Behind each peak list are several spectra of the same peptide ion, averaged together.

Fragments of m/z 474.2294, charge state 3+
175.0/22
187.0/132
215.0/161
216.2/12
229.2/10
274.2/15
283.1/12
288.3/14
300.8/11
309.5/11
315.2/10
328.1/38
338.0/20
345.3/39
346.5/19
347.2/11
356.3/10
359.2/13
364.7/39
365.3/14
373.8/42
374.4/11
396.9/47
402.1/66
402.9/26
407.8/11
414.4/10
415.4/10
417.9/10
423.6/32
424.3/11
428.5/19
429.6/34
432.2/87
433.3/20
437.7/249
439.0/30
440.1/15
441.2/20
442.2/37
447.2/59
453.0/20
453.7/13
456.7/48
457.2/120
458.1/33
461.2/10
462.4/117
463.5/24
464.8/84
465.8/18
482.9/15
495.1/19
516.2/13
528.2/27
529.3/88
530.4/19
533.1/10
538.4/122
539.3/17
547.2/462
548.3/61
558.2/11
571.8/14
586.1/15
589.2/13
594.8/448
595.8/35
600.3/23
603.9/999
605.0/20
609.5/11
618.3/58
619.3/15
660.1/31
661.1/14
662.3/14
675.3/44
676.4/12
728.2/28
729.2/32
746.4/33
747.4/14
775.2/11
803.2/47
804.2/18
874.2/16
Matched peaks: y1 +R 175.0 | y3 +GI 345.3 | y4 +S 432.2 | y5 +D 547.2 | y6 +A 618.3 | y7 +Q 746.4 | y7++ 373.8 | y8++ +M(+15.99) 447.2 | y11++ +LEA 603.9 | b2 +DV 215.0 | b4 +LE 457.2 | b5 +A 528.2 | b6 +M(+15.99) 675.3 | b7 +Q 803.2 | b7++ 402.1 | b8++ +A 437.7 | y5-H2O 529.3 | y6-H2O 600.3 | y11-H2O++ 594.8 | a2 187.0 | y10-H2O++ or b10++ 538.4 | y4 M+1 433.3 | b4 M+1 458.1 | y5-H2O M+1 530.4 | y5 M+1 548.3 | y6 M+1 619.3 | b6 M+1 676.4 | y7 M+1 747.4 | b7 M+1 804.2
Best hit: DVLEAM(+15.99)QADSGIR [0.99]
Mods: oxidation on M6
Molecular formula: C57H97N17O23S
Monoisotopic mass: 1419.6664 Da
Species: Escherichia coli
Residues whose order the peaks leave open: D1-V2, L3-E4, G11-I12

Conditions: The origin of the sample is Escherichia coli. Fragmentation was done with CID. Expect fragment mass errors of up to 0.5 m/z.